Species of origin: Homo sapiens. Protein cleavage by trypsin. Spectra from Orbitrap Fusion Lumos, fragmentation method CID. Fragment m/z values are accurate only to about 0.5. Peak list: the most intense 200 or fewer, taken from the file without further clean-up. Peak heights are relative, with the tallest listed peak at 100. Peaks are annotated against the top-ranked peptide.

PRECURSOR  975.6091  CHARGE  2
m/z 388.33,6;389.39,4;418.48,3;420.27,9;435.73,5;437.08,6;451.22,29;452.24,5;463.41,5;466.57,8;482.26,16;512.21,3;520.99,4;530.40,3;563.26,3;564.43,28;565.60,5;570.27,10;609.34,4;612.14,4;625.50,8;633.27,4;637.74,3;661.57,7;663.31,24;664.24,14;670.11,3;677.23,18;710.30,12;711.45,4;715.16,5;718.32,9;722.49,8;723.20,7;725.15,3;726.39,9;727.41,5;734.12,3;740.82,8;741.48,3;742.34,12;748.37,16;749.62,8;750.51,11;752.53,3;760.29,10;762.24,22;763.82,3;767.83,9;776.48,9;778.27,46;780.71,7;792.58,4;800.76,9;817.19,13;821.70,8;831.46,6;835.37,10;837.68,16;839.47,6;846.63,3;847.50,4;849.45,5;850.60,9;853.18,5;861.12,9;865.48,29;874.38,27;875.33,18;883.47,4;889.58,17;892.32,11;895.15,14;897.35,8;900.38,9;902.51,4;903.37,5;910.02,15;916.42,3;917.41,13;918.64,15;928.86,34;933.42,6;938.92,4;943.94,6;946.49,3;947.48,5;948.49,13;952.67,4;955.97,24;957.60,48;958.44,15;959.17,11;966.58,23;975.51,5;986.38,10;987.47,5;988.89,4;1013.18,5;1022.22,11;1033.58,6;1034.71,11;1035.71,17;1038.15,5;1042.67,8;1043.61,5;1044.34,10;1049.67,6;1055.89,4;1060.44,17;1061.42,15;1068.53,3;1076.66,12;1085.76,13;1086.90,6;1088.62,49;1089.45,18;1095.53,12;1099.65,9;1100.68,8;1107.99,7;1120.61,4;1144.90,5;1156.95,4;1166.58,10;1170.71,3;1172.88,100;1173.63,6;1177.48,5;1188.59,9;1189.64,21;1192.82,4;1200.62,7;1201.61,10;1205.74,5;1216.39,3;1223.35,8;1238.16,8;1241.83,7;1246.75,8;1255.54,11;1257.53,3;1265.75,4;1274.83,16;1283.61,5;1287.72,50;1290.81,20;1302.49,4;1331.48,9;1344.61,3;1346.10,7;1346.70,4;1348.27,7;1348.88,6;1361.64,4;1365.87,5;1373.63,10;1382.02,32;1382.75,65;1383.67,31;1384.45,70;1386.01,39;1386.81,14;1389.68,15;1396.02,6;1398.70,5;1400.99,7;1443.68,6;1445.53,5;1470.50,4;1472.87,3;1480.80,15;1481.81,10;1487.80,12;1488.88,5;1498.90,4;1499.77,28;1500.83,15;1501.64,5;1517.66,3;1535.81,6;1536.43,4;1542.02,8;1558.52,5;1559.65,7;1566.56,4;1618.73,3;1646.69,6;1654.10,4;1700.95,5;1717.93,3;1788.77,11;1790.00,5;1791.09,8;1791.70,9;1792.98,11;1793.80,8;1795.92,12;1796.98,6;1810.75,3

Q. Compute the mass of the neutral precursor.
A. 1949.204 Da, found by subtracting 1.00728 from the m/z and multiplying the difference by 2.

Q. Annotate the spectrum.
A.
  451.22 y1+
  452.24 y1+ isotope
  564.43 y2+
  565.60 y2+ isotope
  663.31 b4+ or y3+
  760.29 b5-H2O+
  776.48 y4+
  778.27 b5+
  865.48 b6+
  889.58 y5+
  966.58 precursor-H2O++
  1085.76 y7+
  1086.90 y7+ isotope
  1172.88 y8+
  1287.72 y9+
  1487.80 y11+
  1488.88 y11+ isotope
  1499.77 b12+
  1500.83 b12+ isotope

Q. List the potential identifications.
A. [+304.2071]-SASLDSPVLLVIK[+304.2071]
Certainty: 99%

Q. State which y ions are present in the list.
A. y1, y2, y4, y5, y7, y8, y9 and y11.

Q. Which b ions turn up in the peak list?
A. b5, b6 and b12.